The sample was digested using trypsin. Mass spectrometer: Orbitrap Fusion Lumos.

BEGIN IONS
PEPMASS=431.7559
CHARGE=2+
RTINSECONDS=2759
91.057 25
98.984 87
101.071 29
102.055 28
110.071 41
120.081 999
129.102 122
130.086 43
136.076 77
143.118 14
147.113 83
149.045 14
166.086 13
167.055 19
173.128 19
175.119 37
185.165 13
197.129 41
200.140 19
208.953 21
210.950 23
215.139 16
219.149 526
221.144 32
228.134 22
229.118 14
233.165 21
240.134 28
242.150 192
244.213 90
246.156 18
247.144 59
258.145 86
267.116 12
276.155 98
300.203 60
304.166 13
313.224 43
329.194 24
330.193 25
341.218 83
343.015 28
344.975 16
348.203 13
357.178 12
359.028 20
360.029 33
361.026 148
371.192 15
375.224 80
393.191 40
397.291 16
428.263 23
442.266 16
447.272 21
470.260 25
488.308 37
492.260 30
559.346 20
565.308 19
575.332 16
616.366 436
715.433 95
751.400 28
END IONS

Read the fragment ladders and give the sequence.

Taking the precursor at m/z 431.7559 with its charge of 2+, we get a neutral mass of 861.497 Da.

y-ion ladder, read starting at the C-terminus, from H2O plus a proton (19.018):
y1 147.113: +128.095 = K
y2 276.155: +129.042 = E
y3 375.224: +99.069 = V
y4 488.308: +113.084 = L/I
y5 559.346: +71.038 = A
y6 616.366: +57.020 = G
y7 715.433: +99.067 = V
Last y ion to whole peptide (MH+): 147.07 = F

b ladder, starting at 1.007 for a proton, read from the N-terminus:
b2 247.144: +246.137 = a gap (could be F + V, in either order)
b3 304.166: +57.022 = G

Peptide matched to the spectrum: FVGALVEK, computed mass 861.496 Da. Telling L from I takes more than these masses.

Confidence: 99%
What each peak is:
mz,ion
102.055,immonium E
120.081,immonium F
129.102,y1-H2O
130.086,y1-NH3
147.113,y1
219.149,a2
228.134,int VGA
229.118,int VE
242.150,int GAL
247.144,b2
258.145,y2-H2O
276.155,y2
304.166,b3
341.218,int VGAL
375.224,y3
488.308,y4
559.346,y5
616.366,y6
715.433,y7